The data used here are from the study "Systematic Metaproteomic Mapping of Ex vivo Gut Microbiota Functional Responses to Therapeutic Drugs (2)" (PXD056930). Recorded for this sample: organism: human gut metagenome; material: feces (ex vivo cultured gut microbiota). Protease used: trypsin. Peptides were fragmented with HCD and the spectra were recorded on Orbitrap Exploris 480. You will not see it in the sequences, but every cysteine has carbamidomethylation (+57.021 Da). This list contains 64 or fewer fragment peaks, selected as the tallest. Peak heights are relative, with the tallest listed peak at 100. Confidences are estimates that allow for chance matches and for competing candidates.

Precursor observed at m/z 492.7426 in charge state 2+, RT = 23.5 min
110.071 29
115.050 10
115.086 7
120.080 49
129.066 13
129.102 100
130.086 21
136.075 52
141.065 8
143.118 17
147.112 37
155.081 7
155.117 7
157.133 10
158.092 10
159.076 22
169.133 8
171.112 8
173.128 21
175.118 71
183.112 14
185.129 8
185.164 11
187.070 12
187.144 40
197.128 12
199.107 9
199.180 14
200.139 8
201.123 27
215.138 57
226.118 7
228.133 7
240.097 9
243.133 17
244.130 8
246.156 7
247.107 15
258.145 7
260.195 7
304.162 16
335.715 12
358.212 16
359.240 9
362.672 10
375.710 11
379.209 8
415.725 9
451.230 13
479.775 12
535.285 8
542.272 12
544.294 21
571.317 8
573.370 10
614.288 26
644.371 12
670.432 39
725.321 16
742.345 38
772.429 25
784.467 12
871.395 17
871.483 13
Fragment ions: y1 = 175.12; y2 = 304.16; y3 = 451.23; y4 = 614.29; y5 = 742.35; y6 = 871.40; b2 = 243.13; y1-NH3 = 158.09; y5-NH3 = 725.32; y5-H2O^2 = 362.67; a2 = 215.14; imm. F = 120.08; imm. Y = 136.08
Candidates, best first:
1. LEQYFER (confidence 99%)
Modified residues: none; Theoretical neutral mass: 983.4712 Da; Share of listed intensity explained: 33%; Bond coverage: 6 of 6; Order not shown by the fragments: none